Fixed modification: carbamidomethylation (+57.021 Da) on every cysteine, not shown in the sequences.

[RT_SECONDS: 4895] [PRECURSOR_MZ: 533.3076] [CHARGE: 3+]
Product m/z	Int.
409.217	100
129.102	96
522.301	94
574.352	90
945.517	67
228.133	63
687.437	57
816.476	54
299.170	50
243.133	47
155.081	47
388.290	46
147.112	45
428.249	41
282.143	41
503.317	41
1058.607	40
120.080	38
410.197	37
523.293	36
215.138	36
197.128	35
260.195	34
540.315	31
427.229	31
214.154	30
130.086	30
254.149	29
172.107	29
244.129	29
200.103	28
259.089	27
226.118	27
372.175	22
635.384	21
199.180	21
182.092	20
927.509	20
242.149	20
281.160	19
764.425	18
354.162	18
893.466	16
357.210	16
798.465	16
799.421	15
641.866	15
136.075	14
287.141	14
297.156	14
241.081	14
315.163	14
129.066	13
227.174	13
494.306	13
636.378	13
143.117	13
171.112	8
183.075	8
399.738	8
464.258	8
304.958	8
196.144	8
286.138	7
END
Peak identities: 147.11 -> y(1), 260.20 -> y(2), 388.29 -> y(3), 503.32 -> y(4), 574.35 -> y(5), 687.44 -> y(6), 816.48 -> y(7), 945.52 -> y(8), 1058.61 -> y(9), 200.10 -> b(2), 299.17 -> b(3), 427.23 -> b(4), 540.32 -> b(5), 129.10 -> y(1)-H2O, 130.09 -> y(1)-NH3, 798.47 -> y(7)-H2O, 399.74 -> y(7)-H2O^2, 927.51 -> y(8)-H2O, 464.26 -> y(8)-H2O^2, 641.87 -> y(11)-NH3^2, 182.09 -> b(2)-H2O, 183.08 -> b(2)-NH3, 281.16 -> b(3)-H2O, 282.14 -> b(3)-NH3, 409.22 -> b(4)-H2O, 410.20 -> b(4)-NH3, 522.30 -> b(5)-H2O, 635.38 -> b(6)-H2O, 764.43 -> b(7)-H2O, 893.47 -> b(8)-H2O, 172.11 -> a(2), 143.12 -> int. AV-CO, 171.11 -> int. AV, 199.18 -> int. IL-CO, 214.15 -> int. QI-CO, 215.14 -> int. LE-CO, 227.17 -> int. IL, 228.13 -> int. VQ, 241.08 -> int. EE-H2O, 242.15 -> int. QI, 243.13 -> int. LE, 244.13 -> int. DK, 259.09 -> int. EE, 315.16 -> int. ADK, 354.16 -> int. LEE-H2O, 357.21 -> int. DKL, 372.18 -> int. LEE, 428.25 -> int. LADK
Interpretation: QAVQILEELADKLK
Estimated confidence: 0.99
PTMs: none
Bonds covered: 12 of 13
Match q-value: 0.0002
Protein: Endophilin-A2 (Sh3gl1, Q62419)
Protein positions: 228-241
Organism: Mus musculus
Observed mass: 1596.901 Da
Order not fixed by the main ion series: Q1-A2

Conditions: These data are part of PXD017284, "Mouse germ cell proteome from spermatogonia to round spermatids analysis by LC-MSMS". The sample was obtained from Mus musculus. Experimental condition: material: male germ cells; fraction: fraction 3. The sample was digested using trypsin. Spectra were recorded on Q Exactive HF using HCD fragmentation.